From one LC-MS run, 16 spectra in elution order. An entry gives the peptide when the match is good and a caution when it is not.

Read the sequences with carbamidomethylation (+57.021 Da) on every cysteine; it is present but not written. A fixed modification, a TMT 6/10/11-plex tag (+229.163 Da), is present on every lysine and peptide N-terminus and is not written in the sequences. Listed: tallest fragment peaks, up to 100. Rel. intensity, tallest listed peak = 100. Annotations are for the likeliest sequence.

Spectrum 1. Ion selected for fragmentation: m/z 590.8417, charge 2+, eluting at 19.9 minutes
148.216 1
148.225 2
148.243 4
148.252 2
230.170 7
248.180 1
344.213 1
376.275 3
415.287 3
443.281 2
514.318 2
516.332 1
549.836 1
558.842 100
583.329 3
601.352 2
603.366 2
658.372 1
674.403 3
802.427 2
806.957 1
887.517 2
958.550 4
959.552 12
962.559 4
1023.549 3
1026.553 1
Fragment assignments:
mz,ion
376.28,y1
344.21,b2
443.28,b3
514.32,b4
601.35,b5
658.37,b6
516.33,y3-CH4SO
603.37,y4-CH4SO
674.40,y5-CH4SO
415.29,a3
558.84,precursor-CH4SO++
230.17,whole tag
Candidates, best first:
1. GGVASGM(+15.99)K, 90%
Elemental formula: C44[13C]8H91N11[15N]2O15S
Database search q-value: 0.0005
Observed mass: 1179.669 Da
Order not fixed by the main ion series: G1-G2

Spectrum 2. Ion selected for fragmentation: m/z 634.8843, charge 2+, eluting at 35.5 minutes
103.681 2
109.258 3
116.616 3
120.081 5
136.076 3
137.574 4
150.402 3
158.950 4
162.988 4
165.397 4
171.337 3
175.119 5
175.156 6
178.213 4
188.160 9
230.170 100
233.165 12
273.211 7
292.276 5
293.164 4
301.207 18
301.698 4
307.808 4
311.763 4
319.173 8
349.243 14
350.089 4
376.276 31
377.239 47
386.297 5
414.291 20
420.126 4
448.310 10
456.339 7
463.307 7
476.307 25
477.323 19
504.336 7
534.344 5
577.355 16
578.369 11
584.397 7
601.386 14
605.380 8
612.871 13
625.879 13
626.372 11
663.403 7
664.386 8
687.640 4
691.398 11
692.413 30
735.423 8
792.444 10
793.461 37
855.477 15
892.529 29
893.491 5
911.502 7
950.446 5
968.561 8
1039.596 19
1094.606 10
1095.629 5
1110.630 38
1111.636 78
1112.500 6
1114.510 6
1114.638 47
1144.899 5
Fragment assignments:
mz,ion
376.28,y1
477.32,y2
578.37,y3
692.41,y4
793.46,y5
892.53,y6
377.24,b1
476.31,b2
577.36,b3
691.40,b4
792.44,b5
893.49,b6
349.24,a1
448.31,a2
663.40,a4
625.88,precursor-H2O++
626.37,precursor-NH3++
120.08,imm(F)
230.17,whole tag
Candidates, best first:
1. FVTNTTK, 99%
Elemental formula: C52[13C]8H99N11[15N]2O16
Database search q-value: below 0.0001
Observed mass: 1267.754 Da
Order not fixed by the main ion series: none

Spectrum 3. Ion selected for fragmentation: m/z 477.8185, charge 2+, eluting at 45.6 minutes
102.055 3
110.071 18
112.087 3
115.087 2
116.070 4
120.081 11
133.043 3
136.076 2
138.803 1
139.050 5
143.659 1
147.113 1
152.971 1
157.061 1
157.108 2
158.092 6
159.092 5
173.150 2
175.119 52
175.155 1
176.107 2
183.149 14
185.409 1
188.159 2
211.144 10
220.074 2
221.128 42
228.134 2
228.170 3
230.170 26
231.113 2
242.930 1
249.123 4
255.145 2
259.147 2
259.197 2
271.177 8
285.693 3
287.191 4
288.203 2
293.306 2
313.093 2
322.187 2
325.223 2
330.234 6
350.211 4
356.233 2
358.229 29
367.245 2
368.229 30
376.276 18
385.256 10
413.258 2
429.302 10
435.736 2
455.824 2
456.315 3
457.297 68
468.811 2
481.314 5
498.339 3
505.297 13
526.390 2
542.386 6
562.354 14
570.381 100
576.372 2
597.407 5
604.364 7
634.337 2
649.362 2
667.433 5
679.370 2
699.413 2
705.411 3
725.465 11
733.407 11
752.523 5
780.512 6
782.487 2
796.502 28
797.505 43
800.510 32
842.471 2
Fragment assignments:
mz,ion
175.12,y1
288.20,y2
385.26,y3
498.34,y4
597.41,y5
287.19,b1
358.23,b2
457.30,b3
570.38,b4
667.43,b5
780.51,b6
157.11,y1-H2O
158.09,y1-NH3
271.18,y2-NH3
367.25,y3-H2O
368.23,y3-NH3
481.31,y4-NH3
259.20,a1
330.23,a2
429.30,a3
542.39,a4
752.52,a6
468.81,precursor-H2O++
183.15,LP-CO internal
211.14,LP internal
112.09,imm(R-NH3)
230.17,whole tag
Candidates, best first:
1. GAVLPIR, 85%
Elemental formula: C41[13C]4H80N11[15N]O10
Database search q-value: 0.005
Observed mass: 953.622 Da
Order not fixed by the main ion series: none

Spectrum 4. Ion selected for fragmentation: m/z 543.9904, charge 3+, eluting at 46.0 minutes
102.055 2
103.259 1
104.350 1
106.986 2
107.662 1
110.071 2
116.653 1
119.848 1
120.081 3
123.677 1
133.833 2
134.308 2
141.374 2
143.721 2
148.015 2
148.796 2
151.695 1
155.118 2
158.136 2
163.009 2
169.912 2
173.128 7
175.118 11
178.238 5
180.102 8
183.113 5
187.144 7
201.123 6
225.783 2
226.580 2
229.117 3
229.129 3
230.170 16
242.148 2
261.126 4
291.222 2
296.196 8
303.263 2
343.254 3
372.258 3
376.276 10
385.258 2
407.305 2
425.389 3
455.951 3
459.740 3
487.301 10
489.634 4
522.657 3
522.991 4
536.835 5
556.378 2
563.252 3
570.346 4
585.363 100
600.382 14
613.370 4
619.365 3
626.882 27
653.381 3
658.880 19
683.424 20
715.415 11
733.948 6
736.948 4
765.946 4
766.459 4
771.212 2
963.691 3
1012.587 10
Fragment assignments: none made
Candidates, best first: no peptide assigned
Observed mass: 1628.949 Da

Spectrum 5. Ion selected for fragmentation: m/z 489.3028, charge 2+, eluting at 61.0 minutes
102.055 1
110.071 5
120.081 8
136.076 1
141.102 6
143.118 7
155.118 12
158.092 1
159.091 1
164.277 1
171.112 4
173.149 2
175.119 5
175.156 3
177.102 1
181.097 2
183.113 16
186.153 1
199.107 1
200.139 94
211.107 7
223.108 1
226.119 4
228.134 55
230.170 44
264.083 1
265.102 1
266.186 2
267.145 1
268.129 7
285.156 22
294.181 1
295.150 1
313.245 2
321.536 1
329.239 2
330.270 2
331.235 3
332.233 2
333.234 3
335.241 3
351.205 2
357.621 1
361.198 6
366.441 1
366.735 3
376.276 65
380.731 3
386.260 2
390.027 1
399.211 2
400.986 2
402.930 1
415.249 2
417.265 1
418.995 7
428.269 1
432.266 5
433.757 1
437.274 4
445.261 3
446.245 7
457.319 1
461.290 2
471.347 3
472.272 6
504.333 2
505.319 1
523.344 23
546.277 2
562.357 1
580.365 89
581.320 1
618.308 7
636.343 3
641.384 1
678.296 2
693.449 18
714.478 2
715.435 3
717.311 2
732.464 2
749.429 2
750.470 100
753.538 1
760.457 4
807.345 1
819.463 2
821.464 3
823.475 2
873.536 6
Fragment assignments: none made
Candidates, best first: unknown
Observed mass: 976.591 Da

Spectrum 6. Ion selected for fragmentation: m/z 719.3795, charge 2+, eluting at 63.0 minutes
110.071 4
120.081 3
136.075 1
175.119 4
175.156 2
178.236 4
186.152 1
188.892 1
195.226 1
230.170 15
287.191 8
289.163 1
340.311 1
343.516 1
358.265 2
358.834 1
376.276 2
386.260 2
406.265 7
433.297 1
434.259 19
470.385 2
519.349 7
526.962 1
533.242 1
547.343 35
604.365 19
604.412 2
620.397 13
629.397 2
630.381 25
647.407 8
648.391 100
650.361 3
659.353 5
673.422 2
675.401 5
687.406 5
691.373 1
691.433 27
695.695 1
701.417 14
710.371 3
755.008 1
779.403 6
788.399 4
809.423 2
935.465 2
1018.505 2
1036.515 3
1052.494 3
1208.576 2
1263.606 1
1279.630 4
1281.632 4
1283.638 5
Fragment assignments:
mz,ion
175.12,y1
289.16,y2
650.36,y5
779.40,y6
1052.49,y9
287.19,b1
386.26,b2
659.35,b5
788.40,b6
935.47,b7
1036.52,b8
1018.51,b8-H2O
358.27,a2
710.37,precursor-H2O++
120.08,imm(F)
230.17,whole tag
Candidates, best first:
1. GVGTDEFTLNR, 90%
Elemental formula: C59[13C]4H101N16[15N]O21
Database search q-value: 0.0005
Observed mass: 1436.744 Da
Order not fixed by the main ion series: G3-D5

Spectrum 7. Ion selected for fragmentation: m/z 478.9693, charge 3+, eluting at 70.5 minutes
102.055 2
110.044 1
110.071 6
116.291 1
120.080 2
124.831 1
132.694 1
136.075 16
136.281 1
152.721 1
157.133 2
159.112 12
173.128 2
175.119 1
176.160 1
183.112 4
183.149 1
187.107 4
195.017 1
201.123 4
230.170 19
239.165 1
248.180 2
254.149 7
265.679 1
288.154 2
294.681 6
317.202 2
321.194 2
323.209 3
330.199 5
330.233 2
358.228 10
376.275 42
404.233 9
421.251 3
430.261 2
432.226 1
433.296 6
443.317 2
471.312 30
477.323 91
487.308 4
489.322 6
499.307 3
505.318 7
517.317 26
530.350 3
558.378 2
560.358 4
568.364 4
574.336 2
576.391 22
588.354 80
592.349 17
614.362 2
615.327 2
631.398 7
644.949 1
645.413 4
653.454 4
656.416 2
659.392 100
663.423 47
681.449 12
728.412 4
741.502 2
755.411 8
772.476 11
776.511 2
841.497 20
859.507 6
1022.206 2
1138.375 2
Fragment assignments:
mz,ion
376.28,y1
477.32,y2
239.17,y2++
576.39,y3
663.42,y4
776.51,y5
317.20,b1
404.23,b2
517.32,b3
588.35,b4
659.39,b5
772.48,b6
859.51,b7
558.38,y3-H2O
645.41,y4-H2O
323.21,y4-H2O++
499.31,b3-H2O
841.50,b7-H2O
489.32,a3
560.36,a4
631.40,a5
159.11,SV-CO internal
173.13,SI-CO internal
183.11,SI-H2O internal
187.11,SV internal
201.12,SI internal
288.15,SVT internal
230.17,whole tag
Candidates, best first:
1. SSIAAISVTK, 99%
Elemental formula: C58[13C]8H117N13[15N]2O19
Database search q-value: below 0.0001
Observed mass: 1433.886 Da
Order not fixed by the main ion series: none

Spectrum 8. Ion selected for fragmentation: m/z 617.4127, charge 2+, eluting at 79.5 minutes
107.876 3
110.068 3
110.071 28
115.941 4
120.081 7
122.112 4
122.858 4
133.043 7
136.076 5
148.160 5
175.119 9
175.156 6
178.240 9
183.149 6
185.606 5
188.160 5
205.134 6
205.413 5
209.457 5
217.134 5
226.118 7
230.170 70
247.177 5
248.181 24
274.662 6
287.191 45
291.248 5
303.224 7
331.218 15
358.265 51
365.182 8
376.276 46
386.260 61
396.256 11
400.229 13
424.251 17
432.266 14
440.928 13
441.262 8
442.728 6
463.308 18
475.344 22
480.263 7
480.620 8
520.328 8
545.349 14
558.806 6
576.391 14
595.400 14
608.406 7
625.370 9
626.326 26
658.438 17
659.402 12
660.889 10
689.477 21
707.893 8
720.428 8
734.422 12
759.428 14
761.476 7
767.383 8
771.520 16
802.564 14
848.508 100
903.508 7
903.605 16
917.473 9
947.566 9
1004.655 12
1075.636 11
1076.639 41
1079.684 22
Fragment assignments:
mz,ion
376.28,y1
463.31,y2
576.39,y3
689.48,y4
802.56,y5
903.61,y6
331.22,b1
432.27,b2
545.35,b3
658.44,b4
771.52,b5
358.27,y1-H2O
303.22,a1
608.41,precursor-H2O++
230.17,whole tag
Candidates, best first:
1. TTLLISK, 55%
2. TTILLSK, 25%
Mass alone cannot separate the I and L versions.
Observed mass: 1232.811 Da

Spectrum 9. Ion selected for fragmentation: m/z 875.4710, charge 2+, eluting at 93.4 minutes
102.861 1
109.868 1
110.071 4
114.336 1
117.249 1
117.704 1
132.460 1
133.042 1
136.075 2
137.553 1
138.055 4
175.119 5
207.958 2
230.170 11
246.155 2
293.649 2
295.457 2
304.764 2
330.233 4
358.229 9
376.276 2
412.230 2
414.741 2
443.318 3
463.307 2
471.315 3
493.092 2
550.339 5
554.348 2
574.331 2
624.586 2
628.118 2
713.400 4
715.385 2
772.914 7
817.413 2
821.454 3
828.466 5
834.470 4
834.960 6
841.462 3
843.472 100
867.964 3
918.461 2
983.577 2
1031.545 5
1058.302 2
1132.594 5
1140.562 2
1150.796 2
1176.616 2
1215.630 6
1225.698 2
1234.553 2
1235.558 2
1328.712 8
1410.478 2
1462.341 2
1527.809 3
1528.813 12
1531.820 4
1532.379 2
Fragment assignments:
mz,ion
175.12,y1
246.16,y2
574.33,y5
817.41,y7
918.46,y8
1031.55,y9
1132.59,y10
358.23,b1
471.32,b2
1176.62,b8
1215.63,y11-CH4SO
1328.71,y12-CH4SO
554.35,b3-CH4SO
983.58,b7-CH4SO
1225.70,b9-CH4SO
330.23,a1
443.32,a2
843.47,precursor-CH4SO++
230.17,whole tag
Candidates, best first:
1. QLM(+15.99)TLTNELSQAR, 90%
Elemental formula: C70[13C]4H129N20[15N]O25S
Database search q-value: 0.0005
Observed mass: 1748.927 Da
Order not fixed by the main ion series: N7-E8, L9-Q11
Looks chimeric with: EDQLLCMDCYSHQYSSK/3 at m/z 874.74, with y1 376.28, y2 463.31, y3 550.34, y4 713.40, b4 715.39, b5 828.47, y5 841.46

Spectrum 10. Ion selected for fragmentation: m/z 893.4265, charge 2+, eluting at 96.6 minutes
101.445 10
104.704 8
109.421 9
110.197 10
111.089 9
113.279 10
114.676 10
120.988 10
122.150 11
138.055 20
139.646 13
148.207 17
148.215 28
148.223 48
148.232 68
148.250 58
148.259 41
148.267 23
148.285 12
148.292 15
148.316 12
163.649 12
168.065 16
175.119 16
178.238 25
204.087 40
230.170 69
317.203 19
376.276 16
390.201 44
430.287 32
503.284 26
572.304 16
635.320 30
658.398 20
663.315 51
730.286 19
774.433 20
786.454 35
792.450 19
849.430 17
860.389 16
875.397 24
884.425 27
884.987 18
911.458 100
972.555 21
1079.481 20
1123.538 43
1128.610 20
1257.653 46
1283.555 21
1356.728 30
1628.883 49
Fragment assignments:
mz,ion
175.12,y1
911.46,y9
1123.54,y11
1283.56,y12
390.20,b1
503.28,b2
663.32,b3
875.40,b5
1079.48,b7
635.32,a3
884.43,precursor-H2O++
230.17,whole tag
Candidates, best first:
1. CLCPDGFSLSSTGR, 90%
Elemental formula: C71[13C]4H121N20[15N]O25S2
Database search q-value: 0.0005
Observed mass: 1784.838 Da
Order not fixed by the main ion series: P4-D5, G6-F7, S8-G13

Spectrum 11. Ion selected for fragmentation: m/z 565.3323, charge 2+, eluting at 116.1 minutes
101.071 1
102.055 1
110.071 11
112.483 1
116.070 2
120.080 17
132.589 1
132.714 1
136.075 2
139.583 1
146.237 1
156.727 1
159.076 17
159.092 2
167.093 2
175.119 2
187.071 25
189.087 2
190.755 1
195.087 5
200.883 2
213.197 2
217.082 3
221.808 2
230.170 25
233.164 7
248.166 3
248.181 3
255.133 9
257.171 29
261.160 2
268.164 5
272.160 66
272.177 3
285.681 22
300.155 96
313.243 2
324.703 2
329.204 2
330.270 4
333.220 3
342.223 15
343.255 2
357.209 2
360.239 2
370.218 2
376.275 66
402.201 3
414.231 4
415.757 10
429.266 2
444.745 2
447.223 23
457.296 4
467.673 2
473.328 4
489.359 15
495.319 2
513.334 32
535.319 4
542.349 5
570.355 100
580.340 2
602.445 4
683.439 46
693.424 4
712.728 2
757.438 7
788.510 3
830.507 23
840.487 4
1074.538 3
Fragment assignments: none made
Candidates, best first: unassigned
Observed mass: 1128.650 Da

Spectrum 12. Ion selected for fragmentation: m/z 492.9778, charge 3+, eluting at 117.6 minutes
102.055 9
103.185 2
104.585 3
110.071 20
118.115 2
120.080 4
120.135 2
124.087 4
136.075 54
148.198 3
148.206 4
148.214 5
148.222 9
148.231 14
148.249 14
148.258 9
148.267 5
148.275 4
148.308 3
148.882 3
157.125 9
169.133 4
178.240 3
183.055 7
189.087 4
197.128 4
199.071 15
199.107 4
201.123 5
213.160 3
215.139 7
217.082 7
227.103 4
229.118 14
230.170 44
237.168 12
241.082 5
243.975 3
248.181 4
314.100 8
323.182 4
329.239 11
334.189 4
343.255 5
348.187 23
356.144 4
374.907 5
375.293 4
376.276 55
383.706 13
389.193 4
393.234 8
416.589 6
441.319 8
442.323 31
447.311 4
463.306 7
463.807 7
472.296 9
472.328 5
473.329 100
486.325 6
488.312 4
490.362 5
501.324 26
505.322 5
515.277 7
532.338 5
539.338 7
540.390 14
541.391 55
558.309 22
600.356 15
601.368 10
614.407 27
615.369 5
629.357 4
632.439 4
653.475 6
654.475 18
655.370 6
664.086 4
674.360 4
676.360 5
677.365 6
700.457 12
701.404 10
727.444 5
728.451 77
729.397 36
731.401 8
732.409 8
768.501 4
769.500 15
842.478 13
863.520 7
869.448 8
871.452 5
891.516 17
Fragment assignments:
mz,ion
376.28,y1
473.33,y2
237.17,y2++
863.52,y5
501.32,b3
614.41,b4
728.45,b5
891.52,b6
700.46,a5
136.08,imm(Y)
230.17,whole tag
Candidates, best first:
1. ATVLNYLPK, 70%
Observed mass: 1475.912 Da

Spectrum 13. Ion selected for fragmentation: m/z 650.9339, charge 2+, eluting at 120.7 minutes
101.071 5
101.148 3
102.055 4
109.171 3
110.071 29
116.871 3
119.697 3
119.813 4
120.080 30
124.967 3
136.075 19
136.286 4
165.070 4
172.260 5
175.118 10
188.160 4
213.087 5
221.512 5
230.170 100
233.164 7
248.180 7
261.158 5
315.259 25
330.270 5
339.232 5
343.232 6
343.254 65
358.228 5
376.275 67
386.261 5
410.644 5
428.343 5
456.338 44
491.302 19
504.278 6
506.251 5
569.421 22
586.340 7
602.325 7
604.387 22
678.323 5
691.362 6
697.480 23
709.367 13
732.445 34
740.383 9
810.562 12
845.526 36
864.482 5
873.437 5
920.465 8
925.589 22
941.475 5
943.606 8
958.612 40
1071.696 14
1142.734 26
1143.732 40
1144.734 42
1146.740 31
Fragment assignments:
mz,ion
376.28,y1
491.30,y2
604.39,y3
732.45,y4
845.53,y5
958.61,y6
343.25,b1
456.34,b2
569.42,b3
697.48,b4
810.56,b5
925.59,b6
315.26,a1
428.34,a2
101.07,imm(Q)
230.17,whole tag
Candidates, best first:
1. LIIQLDK, 99%
Elemental formula: C55[13C]8H111N11[15N]2O15
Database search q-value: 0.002
Observed mass: 1299.853 Da
Order not fixed by the main ion series: none

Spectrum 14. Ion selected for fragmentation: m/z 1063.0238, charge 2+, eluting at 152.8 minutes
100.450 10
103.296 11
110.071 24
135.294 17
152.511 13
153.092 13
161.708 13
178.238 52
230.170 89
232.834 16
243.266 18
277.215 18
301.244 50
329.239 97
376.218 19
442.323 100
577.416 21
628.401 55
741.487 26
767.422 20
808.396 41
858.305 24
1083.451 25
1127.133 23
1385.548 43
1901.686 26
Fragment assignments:
mz,ion
808.40,y7
1083.45,y9
329.24,b1
442.32,b2
628.40,b3
741.49,b4
301.24,a1
230.17,whole tag
Candidates, best first:
1. VLWLWDCDITTTGCR, 90%
Elemental formula: C91[13C]4H146N23[15N]O27S2
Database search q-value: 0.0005
Observed mass: 2124.033 Da
Order not fixed by the main ion series: W5-D6, C7-D8, I9-R15

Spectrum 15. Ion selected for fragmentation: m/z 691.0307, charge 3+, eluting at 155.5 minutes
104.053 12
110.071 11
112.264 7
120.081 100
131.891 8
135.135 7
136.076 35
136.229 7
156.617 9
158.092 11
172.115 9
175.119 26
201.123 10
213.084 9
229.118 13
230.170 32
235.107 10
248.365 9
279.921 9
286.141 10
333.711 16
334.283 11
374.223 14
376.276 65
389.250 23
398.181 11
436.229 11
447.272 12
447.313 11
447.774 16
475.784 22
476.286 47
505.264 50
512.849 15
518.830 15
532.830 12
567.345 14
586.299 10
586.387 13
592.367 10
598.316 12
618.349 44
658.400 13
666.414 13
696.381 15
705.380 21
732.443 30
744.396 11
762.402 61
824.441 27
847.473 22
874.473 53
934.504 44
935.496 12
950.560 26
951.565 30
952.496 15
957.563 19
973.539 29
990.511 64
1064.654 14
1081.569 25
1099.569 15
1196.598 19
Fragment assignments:
mz,ion
175.12,y1
389.25,y3
732.44,y6
847.47,y7
934.50,y8
1081.57,y9
1196.60,y10
374.22,b2
505.26,b3
618.35,b4
705.38,b5
762.40,b6
990.51,b8
158.09,y1-NH3
744.40,b6-H2O
201.12,IS internal
229.12,LD internal
235.11,FS internal
286.14,GLD internal
104.05,imm(M)
120.08,imm(F)
230.17,whole tag
Candidates, best first:
1. SGMISGLDFSDIMVTIR, 99%
Elemental formula: C87[13C]4H152N21[15N]O28S2
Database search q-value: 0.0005
Observed mass: 2070.070 Da
Order not fixed by the main ion series: S1-G2, I12-V14, T15-I16

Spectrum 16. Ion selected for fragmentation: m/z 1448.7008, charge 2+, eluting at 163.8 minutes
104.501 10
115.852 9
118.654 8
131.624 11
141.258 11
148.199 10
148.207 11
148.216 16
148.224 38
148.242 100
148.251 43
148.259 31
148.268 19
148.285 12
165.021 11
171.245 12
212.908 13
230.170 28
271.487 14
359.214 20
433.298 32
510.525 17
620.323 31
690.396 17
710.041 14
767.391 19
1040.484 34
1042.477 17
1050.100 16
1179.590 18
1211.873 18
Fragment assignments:
mz,ion
433.30,y2
690.40,y4
1179.59,y8
359.21,b1
620.32,b3
767.39,b4
1040.48,b7
230.17,whole tag
Candidates, best first:
1. EFNFASDVLDYWTQMEQEGK via the M+1 peak, 90%
Elemental formula: C125[13C]8H193N27[15N]2O41S
Observed mass: 2895.387 Da (M+1 peak)
Order not fixed by the main ion series: F2-N3, A5-D7, V8-W12, T13-E16, Q17-E18, G19-K20

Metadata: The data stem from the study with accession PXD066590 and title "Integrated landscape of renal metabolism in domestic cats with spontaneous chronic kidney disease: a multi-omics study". The sample was sourced from Felis catus. Experimental condition: material: kidney medulla. Digestion enzyme: trypsin. Instrument for these spectra: Orbitrap Fusion Lumos.